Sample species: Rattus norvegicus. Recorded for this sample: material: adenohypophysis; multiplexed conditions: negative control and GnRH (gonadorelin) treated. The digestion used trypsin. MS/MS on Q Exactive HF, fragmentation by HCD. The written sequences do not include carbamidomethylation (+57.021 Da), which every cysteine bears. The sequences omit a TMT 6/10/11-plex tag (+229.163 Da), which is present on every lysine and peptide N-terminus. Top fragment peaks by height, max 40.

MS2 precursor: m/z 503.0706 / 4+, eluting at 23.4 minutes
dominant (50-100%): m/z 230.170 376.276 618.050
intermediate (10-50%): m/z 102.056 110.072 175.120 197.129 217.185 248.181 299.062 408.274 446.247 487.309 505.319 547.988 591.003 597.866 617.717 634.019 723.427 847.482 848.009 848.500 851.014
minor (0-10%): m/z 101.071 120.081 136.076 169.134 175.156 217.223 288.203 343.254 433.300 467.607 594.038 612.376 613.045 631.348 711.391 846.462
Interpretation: LKDNKPSYK 98%
Calculated mass: 2008.2492 Da; Error: +2.0 ppm; Explained intensity: 26%; Backbone bonds with an ion: 4 of 8; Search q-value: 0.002; Observed mass: 2008.253 Da
Fragment ions: y(1) 376.28, y(4) 723.43, y(6)(2+) 597.87, b(1) 343.25, b(3)(2+) 408.27, immonium Y 136.08, tag ion 230.17